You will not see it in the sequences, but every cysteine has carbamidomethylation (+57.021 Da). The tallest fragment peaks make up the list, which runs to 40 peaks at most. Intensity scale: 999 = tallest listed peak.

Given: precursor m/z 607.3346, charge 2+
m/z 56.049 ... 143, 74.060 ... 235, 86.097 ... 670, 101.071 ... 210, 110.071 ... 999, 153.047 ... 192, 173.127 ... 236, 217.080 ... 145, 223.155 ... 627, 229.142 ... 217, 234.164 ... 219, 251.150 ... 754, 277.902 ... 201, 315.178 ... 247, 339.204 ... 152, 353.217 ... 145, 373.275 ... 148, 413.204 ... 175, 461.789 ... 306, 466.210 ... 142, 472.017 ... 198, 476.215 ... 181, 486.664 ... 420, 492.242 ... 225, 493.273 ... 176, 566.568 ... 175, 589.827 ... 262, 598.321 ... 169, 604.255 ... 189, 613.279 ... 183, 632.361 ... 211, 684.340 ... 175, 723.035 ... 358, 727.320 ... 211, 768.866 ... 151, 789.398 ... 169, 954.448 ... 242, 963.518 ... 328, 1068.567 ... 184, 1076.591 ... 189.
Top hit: HLSSMGLDLIK
Probability correct: 90%
PTMs: none; Calculated mass: 1212.6536 Da; Precursor mass error: +0.8 ppm; Matched intensity: 39%; Order taken from the database: S3-G6, L7-D8, L9-K11
Peaks accounted for:
110.07  Imm-H
251.15  b2
86.10  Imm-L/I
223.16  a2
963.52  y9
1076.59  y10
613.28  b6
598.32  prec-H2O++
373.28  y3

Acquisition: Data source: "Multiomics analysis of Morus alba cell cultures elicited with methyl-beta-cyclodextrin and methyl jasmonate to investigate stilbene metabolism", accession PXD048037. Organism of origin: Morus alba. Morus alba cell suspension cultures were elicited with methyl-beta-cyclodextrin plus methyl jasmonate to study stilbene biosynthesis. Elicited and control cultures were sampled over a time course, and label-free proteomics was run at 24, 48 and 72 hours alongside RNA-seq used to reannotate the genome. Proteins were cut into peptides with trypsin. Recorded with CID fragmentation (instrument: 6550 iFunnel Q-TOF LC/MS).